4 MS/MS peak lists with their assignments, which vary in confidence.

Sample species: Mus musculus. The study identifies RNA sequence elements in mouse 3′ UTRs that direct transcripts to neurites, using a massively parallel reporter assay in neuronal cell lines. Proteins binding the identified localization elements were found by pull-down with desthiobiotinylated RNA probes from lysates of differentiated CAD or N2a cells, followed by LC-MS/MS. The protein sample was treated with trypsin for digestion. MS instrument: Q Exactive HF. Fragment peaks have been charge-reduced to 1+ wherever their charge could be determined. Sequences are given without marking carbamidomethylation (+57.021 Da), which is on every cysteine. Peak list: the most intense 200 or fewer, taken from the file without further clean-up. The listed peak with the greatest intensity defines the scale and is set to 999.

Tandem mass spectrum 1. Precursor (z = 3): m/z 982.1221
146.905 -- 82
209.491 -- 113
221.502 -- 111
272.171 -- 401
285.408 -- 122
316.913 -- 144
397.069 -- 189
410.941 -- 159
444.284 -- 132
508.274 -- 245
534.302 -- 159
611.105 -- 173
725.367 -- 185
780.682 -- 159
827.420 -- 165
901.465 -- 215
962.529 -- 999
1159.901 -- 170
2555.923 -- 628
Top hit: YIQGTGGDEVDDSM(+15.99)GVNDIDISLYVPR (confidence 0.60)
Annotated peaks: 272.171 y2; 534.302 y4; 962.529 y8

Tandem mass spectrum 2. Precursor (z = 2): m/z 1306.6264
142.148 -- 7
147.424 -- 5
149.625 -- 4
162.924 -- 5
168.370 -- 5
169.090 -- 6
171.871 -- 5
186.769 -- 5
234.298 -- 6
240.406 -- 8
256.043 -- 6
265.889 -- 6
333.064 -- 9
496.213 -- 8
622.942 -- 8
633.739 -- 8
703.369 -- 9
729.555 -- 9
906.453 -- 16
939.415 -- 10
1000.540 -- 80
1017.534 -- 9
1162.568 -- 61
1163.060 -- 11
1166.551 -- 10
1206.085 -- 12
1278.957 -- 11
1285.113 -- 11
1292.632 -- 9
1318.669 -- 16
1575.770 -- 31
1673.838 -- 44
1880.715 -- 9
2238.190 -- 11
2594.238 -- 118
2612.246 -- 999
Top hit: TTSPATDAGHVQETSEPSLQALESR (confidence 0.60)
Annotated peaks: 703.369 y6; 939.415 b10; 1000.540 y9; 1166.551 b12; 1673.838 y15; 2612.246 p

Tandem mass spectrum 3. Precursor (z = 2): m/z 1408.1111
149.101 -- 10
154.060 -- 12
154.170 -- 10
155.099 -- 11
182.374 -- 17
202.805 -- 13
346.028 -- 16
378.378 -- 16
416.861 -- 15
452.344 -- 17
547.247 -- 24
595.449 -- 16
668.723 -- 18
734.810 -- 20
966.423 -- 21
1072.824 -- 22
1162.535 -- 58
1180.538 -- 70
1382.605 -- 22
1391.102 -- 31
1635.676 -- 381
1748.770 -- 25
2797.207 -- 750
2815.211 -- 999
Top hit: EPASSIHDETLPGGSESEATASDEENR (confidence 0.60)
Annotated peaks: 547.247 y4; 966.423 b9; 1162.535 b11-H2O; 1180.538 b11; 1635.676 y16; 1748.770 y17; 2815.211 p

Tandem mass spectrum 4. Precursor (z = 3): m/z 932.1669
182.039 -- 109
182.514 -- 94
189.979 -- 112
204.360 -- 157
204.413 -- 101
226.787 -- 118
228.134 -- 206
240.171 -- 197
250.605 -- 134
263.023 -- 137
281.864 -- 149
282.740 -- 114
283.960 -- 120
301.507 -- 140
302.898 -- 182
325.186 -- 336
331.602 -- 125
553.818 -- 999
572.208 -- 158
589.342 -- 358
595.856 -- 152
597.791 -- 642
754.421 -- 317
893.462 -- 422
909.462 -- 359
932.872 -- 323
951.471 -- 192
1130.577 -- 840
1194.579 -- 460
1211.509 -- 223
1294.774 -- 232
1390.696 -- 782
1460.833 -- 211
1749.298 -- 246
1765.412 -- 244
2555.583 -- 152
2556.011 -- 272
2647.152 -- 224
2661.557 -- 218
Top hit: KAVQGGAAAPVVGAVQPVPGMPPM(+15.99)PQAPR (confidence 0.40) / KAVQGGAAAPVVGAVQPVPGM(+15.99)PPMPQAPR (confidence 0.20)
Annotated peaks, assuming the first: 228.134 int(VGA); 325.186 int(VQP); 553.818 b13++; 589.342 b14++; 597.791 y11++; 754.421 b9; 909.462 y8; 1130.577 y11-CH4SO; 1194.579 y11; 1390.696 y13